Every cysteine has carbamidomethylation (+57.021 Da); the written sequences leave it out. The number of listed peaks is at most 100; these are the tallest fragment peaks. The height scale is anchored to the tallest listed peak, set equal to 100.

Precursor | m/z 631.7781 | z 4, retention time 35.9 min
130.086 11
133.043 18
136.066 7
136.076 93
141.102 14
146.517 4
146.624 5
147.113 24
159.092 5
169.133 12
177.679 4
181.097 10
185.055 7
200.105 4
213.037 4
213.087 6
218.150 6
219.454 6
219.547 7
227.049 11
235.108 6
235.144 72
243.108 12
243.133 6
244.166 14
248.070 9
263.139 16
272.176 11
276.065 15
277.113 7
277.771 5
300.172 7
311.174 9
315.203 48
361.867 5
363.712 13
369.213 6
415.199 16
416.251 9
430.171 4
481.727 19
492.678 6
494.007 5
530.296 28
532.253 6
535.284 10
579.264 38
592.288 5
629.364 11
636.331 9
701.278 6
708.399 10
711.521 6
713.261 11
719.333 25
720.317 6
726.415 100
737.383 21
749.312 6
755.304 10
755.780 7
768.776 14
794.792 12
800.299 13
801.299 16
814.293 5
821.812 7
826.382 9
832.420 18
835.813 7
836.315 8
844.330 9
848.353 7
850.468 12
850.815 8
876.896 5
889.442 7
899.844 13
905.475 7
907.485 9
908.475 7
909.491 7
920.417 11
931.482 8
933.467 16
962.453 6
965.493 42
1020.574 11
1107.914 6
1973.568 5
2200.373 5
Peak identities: 726.415 is y7+, 136.076 is imm(Y), 235.144 is a2+, 315.203 is y3+, 530.296 is y5+, 147.113 is y1+, 133.043 is imm(C(cam)), 263.139 is b2+, 363.712 is y7++, 920.417 is y17++, 130.086 is y1-NH3+, 629.364 is y6+, 708.399 is y7-H2O+, 311.174 is int. PVN, 826.382 is y15++, 416.251 is y4+, 218.150 is y2+, 876.896 is y16++
Peptide candidates:
- VYCDFSTGETCIQAQPVNTPAK + a calcium ion in place of two protons (+37.947 Da) (site open) (highly likely)
Source protein: Collagen alpha-2(I) chain (Col1a2, Q01149); Species: Mus musculus; Neutral mass: 2523.083 Da

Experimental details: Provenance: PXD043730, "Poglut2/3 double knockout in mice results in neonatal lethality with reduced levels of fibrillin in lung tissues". The sample was obtained from Mus musculus. Conditioned serum-free medium (acetone precipitated) or decellularized ECM (urea scraped); reduced with TCEP, alkylated with iodoacetamide, trypsin digested, C18 ZipTip desalted; nanoLC C18 90 min gradient, Q Exactive Plus, positive mode, top-10 HCD DDA. Proteolysis: trypsin. Fragmentation: HCD.